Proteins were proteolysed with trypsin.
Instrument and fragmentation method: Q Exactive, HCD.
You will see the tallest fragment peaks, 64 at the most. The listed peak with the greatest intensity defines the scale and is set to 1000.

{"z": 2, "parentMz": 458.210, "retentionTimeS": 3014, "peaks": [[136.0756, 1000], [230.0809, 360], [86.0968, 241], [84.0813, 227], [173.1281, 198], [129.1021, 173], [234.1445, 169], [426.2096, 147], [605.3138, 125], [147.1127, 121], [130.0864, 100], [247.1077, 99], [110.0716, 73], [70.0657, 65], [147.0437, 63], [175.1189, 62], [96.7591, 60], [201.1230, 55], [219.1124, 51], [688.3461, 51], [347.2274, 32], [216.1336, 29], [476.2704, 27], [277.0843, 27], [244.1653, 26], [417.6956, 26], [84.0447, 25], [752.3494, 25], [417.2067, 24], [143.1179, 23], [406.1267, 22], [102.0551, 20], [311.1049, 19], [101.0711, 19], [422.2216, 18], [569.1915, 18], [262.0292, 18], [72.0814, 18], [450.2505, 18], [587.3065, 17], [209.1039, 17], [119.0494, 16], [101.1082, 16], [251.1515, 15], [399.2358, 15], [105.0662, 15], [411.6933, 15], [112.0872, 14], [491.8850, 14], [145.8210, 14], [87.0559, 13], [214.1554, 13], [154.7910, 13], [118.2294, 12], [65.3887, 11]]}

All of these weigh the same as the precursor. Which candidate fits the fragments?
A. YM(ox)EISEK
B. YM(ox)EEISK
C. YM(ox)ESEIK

Option B.

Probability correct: 0.99
Interpreted peaks:
ion	m/z
y1 +K	147.1127
y2 +S	234.1445
y3 +I	347.2274
y4 +E	476.2704
y5 +E	605.3138
y6 +M(ox)	752.3494
b2 +YM(ox)	311.1049
b4 +EE	569.1915
y1-H2O	129.1021
y1-NH3	130.0864
y2-H2O	216.1336
y5-H2O	587.3065
y6-CH4SO	688.3461
b2-CH4SO	247.1077
prec-CH4SO^2	426.2096
internal-IS-CO	173.1281
internal-IS	201.1230
internal-M(ox)E	277.0843
internal-M(ox)EE	406.1267
Imm-E-H2O	84.0447
Imm-K-NH3	84.0813
Imm-L/I	86.0968
Imm-K	101.1082
Imm-E	102.0551
Imm-Y	136.0756